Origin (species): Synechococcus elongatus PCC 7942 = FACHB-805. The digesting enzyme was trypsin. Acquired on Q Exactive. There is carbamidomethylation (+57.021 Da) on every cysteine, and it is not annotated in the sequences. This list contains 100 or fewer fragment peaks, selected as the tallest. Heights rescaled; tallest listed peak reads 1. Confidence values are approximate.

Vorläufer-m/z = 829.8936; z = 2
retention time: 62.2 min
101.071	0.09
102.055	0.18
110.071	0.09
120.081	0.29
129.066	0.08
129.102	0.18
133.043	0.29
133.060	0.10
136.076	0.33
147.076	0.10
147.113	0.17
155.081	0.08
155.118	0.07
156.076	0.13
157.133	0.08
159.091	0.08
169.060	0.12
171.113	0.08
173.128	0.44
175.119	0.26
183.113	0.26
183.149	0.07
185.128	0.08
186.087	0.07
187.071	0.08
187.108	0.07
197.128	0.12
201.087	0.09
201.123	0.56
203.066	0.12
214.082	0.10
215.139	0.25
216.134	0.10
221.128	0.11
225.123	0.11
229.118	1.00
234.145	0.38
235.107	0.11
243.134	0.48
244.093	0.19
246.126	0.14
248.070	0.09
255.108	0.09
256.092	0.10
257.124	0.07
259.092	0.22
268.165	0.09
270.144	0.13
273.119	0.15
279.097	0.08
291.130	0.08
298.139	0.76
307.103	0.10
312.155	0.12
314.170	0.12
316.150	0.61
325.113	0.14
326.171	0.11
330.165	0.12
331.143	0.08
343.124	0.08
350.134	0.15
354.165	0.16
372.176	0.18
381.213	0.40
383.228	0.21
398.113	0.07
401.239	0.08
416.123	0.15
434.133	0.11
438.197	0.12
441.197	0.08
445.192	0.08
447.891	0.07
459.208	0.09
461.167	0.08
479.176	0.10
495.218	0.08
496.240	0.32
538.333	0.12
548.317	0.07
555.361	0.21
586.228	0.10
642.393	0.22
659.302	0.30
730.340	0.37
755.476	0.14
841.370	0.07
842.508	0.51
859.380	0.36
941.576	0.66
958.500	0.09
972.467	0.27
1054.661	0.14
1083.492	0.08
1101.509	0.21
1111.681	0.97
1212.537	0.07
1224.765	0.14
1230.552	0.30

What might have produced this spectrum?
1. LDSLEEIEAYDFSK (prob. 99%)

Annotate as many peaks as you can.
102.055 (imm E), 120.081 (imm F), 129.102 (y1-H2O), 136.076 (imm Y), 147.113 (y1), 201.123 (a2), 216.134 (y2-H2O), 229.118 (b2), 234.145 (y2), 298.139 (b3-H2O), 312.155 (SLE-H2O internal), 314.170 (IEA internal), 316.150 (b3), 330.165 (SLE internal), 350.134 (AYD internal), 354.165 (LEE-H2O internal), 372.176 (LEE internal), 381.213 (y3), 445.192 (DSLE internal), 459.208 (SLEE internal), 479.176 (EAYD internal), 496.240 (y4), 659.302 (y5), 730.340 (y6), 841.370 (y7-H2O), 859.380 (y7), 972.467 (y8), 1083.492 (y9-H2O), 1101.509 (y9), 1212.537 (y10-H2O), 1230.552 (y10)

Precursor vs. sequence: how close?
The deviation from the calculated m/z of 829.8934 is +0.2 ppm.

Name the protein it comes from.
DUF4214 domain-containing protein (Synpcc7942_1128, Q31P61), residues 134 to 147.

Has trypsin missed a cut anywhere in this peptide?
There are none.